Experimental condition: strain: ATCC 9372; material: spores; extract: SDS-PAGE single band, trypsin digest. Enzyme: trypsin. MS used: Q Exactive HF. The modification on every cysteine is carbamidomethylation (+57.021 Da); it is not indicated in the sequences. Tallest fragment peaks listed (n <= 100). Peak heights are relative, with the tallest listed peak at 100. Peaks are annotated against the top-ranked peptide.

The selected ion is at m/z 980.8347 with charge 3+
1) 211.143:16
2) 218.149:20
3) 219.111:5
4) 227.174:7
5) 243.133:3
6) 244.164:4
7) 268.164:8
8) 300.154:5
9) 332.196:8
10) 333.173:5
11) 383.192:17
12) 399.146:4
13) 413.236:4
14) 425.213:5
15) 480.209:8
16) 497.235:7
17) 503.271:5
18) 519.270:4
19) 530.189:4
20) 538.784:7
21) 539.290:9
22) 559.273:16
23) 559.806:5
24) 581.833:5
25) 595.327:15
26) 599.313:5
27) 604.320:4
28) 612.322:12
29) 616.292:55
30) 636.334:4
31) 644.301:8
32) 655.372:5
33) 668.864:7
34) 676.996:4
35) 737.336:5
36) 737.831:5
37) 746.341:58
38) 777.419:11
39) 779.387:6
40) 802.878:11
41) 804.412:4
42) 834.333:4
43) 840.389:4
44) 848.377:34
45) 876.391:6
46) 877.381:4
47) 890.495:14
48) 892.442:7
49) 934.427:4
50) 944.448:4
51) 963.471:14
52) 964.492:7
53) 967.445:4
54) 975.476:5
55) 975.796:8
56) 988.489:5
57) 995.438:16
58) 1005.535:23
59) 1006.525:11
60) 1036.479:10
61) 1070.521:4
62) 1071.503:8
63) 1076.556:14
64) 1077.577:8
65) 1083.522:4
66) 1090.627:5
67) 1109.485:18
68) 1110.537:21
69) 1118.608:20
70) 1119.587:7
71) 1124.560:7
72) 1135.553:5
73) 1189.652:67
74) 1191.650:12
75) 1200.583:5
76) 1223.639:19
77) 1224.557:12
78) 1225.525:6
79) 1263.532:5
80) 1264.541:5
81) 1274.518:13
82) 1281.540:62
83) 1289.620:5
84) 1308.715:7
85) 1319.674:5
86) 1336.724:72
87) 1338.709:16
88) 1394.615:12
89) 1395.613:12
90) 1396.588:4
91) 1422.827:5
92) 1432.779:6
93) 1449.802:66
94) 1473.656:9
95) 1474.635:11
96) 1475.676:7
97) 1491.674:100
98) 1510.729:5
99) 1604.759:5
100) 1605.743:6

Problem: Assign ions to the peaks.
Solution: y2 +AK = 218.149 | y3 +D = 333.173 | y5 +PE = 559.273 | y6 +G = 616.292 | y8 +TM = 848.377 | y9 +F = 995.438 | y10 +N = 1109.485 | y12 +GD = 1281.540 | y13 +I = 1394.615 | y14 +P = 1491.674 | y14²⁺ = 746.341 | y15 +L = 1604.759 | y15²⁺ = 802.878 | b2 +LI = 227.174 | b4 +GE = 413.236 | b7 +LNH = 777.419 | b8 +I = 890.495 | b9 +D = 1005.535 | b9²⁺ = 503.271 | b10 +L = 1118.608 | b10²⁺ = 559.806 | b11 +A = 1189.652 | b11²⁺ = 595.327 | b12 +F = 1336.724 | b12²⁺ = 668.864 | b13 +L = 1449.802 | y12-H2O = 1263.532 | y14-H2O = 1473.656 | y14-NH3 = 1474.635 | y14-H2O²⁺ = 737.336 | y14-NH3²⁺ = 737.831 | b12-NH3 = 1319.674 | b13-NH3 = 1432.779 | a10 = 1090.627 | internal-LP = 211.143 | internal-AF = 219.111 | internal-EL = 243.133 | internal-PIG = 268.164 | internal-IGE = 300.154 | internal-LAF = 332.196 | internal-PIGD = 383.192 | internal-GPED = 399.146 | internal-PIGDN = 497.235 | internal-PIGDNF = 644.301 | y12-H2O iso1 = 1264.541 | y13 iso1 = 1395.613

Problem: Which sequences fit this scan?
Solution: LIGELNHIDLAFLPIGDNFTMGPEDAK, probability 99%